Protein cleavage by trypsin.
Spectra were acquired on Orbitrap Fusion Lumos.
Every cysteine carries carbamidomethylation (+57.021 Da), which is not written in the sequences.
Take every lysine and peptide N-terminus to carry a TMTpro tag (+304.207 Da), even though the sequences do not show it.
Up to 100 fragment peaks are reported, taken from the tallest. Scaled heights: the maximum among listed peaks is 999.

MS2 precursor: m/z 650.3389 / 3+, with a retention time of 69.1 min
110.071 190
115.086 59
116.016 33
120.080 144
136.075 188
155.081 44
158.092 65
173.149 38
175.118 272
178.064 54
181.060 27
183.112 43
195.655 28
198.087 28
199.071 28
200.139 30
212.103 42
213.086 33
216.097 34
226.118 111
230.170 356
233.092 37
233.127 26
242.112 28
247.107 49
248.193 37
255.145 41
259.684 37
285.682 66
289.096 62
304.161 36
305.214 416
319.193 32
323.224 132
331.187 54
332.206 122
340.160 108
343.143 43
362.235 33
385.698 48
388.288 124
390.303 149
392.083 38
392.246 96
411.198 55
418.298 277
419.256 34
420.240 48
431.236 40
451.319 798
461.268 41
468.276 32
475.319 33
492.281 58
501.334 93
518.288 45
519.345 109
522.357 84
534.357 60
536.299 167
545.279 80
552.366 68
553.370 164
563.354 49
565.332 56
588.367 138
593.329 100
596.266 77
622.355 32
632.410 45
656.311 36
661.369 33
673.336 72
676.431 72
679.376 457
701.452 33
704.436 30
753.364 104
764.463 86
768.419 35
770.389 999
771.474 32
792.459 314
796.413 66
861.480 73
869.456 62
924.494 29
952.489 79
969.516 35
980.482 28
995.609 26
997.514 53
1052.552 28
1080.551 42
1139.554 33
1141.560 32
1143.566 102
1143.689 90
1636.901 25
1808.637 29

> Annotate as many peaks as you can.
175.118 → y1 +R
431.236 → y4 +AAN
545.279 → y5 +N
673.336 → y6 +Q
770.389 → y7 +P
385.698 → y7++
869.456 → y8 +V
997.514 → y9 +Q
418.298 → b1 +I
519.345 → b2 +T
679.376 → b3 +C
792.459 → b4 +L
952.489 → b5 +C
1080.551 → b6 +Q
158.092 → y1-NH3
656.311 → y6-NH3
753.364 → y7-NH3
980.482 → y9-NH3
501.334 → b2-H2O
661.369 → b3-H2O
390.303 → a1
764.463 → a4
924.494 → a5
1052.552 → a6
340.160 → internal PQN
411.198 → internal PQNA
305.214 → whole tag

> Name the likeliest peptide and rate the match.
- ITCLCQVPQNAANR (99%)